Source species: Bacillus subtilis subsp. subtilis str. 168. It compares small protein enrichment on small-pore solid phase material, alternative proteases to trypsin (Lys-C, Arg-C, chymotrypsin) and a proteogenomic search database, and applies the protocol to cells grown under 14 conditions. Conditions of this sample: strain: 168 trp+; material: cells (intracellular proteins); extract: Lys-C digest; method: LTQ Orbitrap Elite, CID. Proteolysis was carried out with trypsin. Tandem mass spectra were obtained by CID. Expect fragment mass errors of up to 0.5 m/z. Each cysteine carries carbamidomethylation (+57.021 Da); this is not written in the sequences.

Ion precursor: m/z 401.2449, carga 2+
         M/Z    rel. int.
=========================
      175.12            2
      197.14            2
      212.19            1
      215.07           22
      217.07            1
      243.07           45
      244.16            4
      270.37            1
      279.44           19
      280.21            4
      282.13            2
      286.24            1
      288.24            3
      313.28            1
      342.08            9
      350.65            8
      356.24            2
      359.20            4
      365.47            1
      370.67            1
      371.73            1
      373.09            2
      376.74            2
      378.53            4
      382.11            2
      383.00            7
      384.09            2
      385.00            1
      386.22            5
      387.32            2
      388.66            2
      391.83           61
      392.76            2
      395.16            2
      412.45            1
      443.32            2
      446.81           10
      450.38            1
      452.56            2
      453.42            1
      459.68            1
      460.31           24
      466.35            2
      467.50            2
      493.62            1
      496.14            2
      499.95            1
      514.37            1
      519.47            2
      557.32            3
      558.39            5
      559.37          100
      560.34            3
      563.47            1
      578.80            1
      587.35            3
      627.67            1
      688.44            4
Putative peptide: LEVTAIR
Match confidence: 0.99
Modified residues: none; Formula: C35H64N10O11; Bonds covered: 6 of 6; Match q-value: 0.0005; Residues the ladder does not order: none
Identified fragments: 175.12 is y1 | 288.24 is y2 | 359.20 is y3 | 460.31 is y4 | 559.37 is y5 | 688.44 is y6 | 243.07 is b2 | 342.08 is b3 | 215.07 is a2 | 391.83 is prec-H2O(2+) | 560.34 is y5 M+1